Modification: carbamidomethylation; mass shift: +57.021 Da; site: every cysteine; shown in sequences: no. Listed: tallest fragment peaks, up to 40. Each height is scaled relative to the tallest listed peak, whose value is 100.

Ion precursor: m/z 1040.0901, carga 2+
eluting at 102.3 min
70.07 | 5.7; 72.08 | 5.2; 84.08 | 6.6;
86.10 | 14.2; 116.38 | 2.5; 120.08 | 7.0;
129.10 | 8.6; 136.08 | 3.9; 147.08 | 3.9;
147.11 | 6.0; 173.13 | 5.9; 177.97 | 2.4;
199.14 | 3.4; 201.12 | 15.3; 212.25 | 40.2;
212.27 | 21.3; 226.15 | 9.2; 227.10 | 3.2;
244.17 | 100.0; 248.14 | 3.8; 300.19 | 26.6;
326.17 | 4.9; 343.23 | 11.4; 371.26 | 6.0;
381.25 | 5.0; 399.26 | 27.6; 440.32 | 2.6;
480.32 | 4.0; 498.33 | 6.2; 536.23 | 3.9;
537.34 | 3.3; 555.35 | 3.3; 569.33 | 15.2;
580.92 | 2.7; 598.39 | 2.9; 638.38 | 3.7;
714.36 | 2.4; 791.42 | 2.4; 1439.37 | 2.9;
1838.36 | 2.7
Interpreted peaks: 147.11 = y1 +K; 244.17 = y2 +P; 343.23 = y3 +V; 569.33 = y5 +PE; 201.12 = b2 +TV; 300.19 = b3 +V; 399.26 = b4 +V; 498.33 = b5 +V; 555.35 = b6 +G; 129.10 = y1-H2O; 226.15 = y2-H2O; 381.25 = b4-H2O; 480.32 = b5-H2O; 537.34 = b6-H2O; 638.38 = b7-H2O; 173.13 = a2; 371.26 = a4; 199.14 = int VV; 227.10 = int PE; 326.17 = int PEV; 70.07 = imm(P); 72.08 = imm(V); 84.08 = imm(K-NH3); 86.10 = imm(L/I)
Candidate: TVVVVGTILDDERLPEVPK, near certain, 99%
Formula: C93H159N23O30; Mass error: +1.6 ppm; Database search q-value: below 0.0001; Organism: Cryptococcus neoformans

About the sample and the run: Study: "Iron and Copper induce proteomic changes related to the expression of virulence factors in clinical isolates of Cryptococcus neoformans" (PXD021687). The sample was prepared from Cryptococcus neoformans VNI. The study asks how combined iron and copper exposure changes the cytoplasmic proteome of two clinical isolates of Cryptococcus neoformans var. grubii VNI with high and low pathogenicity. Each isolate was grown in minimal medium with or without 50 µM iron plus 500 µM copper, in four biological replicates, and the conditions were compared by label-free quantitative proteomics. Digestion was done with trypsin. These spectra were measured on Q Exactive HF.